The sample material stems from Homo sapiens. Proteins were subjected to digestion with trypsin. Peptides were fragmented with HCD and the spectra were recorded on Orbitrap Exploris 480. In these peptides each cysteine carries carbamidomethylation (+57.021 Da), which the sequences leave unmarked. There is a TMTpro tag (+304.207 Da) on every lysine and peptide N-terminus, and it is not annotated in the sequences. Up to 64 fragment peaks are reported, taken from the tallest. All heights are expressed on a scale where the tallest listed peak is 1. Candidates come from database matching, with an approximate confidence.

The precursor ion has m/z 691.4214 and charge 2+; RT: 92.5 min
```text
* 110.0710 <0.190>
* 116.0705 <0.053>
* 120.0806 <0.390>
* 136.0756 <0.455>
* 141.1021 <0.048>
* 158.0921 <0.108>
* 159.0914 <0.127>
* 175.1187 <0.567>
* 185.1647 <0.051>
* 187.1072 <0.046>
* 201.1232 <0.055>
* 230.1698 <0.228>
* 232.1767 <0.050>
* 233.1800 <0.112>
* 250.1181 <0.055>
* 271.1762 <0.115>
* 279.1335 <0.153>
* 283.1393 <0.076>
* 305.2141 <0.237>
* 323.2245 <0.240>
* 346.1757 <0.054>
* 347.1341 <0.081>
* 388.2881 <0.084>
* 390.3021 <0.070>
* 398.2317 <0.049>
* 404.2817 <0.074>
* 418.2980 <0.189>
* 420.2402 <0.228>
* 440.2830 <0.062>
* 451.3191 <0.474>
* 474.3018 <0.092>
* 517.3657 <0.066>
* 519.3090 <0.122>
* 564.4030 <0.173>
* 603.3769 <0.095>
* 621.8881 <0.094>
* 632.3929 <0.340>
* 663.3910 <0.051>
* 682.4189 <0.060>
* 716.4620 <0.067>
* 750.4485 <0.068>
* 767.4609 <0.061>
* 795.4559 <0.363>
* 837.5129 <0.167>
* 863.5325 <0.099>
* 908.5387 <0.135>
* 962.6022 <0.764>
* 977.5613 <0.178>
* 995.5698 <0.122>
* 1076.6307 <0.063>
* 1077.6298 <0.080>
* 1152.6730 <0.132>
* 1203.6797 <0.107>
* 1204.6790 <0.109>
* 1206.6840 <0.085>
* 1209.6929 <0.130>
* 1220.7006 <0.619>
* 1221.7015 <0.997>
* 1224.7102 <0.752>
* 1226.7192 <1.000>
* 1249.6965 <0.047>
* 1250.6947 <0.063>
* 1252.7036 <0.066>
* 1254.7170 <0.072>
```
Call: DVLYLSVIR 99%
Formula: C58[13C]7H109N13[15N]2O17; Explained intensity: 35%; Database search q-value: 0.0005; Protein match: Ceramide transfer protein (CERT1, Q9Y5P4); Protein's organism: Homo sapiens; Measured neutral mass: 1380.828 Da; Order not shown by the fragments: V7-I8
Labelled peaks:
- y1, 175.1187
- y4, 474.3018
- y6, 750.4485
- y7, 863.5325
- y8, 962.6022
- b1, 420.2402
- b2, 519.3090
- b3, 632.3929
- b4, 795.4559
- b5, 908.5387
- b6, 995.5698
- y1-17, 158.0921
- y2-17, 271.1762
- b6-18, 977.5613
- b7-18, 1076.6307
- a4, 767.4609
- precursor-18^2, 682.4189
- imm(Y), 136.0756
- cleaved tag, 305.2141
- b7-18 M+1, 1077.6298